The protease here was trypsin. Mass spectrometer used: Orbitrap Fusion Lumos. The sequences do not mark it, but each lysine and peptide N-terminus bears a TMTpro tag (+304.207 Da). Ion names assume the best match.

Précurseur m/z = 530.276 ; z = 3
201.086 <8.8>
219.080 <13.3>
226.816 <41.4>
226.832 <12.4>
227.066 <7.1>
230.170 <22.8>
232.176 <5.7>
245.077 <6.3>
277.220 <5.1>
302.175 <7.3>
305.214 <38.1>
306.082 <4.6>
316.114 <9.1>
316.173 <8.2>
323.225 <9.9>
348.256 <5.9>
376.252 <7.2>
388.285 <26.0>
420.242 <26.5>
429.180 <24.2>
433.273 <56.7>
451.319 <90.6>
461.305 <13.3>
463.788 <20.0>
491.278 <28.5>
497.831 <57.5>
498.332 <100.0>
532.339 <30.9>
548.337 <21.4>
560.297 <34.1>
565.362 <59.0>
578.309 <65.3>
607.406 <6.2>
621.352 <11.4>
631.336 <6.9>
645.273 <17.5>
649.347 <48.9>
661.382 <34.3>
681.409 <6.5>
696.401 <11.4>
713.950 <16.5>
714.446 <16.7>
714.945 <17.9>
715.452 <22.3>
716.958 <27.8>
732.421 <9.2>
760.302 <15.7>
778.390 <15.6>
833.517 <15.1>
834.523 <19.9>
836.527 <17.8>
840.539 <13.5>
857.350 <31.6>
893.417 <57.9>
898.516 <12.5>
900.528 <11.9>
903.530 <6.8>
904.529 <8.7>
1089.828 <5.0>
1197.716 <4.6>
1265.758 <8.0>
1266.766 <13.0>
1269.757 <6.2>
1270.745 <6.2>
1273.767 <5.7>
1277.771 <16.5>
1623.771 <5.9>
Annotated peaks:
- y1, 451.319
- y2, 565.362
- y3, 696.401
- b1, 420.242
- b2, 491.278
- b3, 578.309
- b4, 649.347
- b5, 778.390
- b6, 893.417
- y2-NH3, 548.337
- b3-H2O, 560.297
- b4-H2O, 631.336
- a4, 621.352
- int AED, 316.114
- intact tag, 305.214
Possible sequences:
1. DASAEDMNK [0.99]
Modifications: only the fixed ones; Monoisotopic mass: 1587.8060 Da; Protein match: Neuromedin U (Bd3607, Q6MHE2); Position in protein: 24-32; Taxon: Bdellovibrio bacteriovorus; Specificity: one end was not made by the enzyme; Stretches of unproven order: none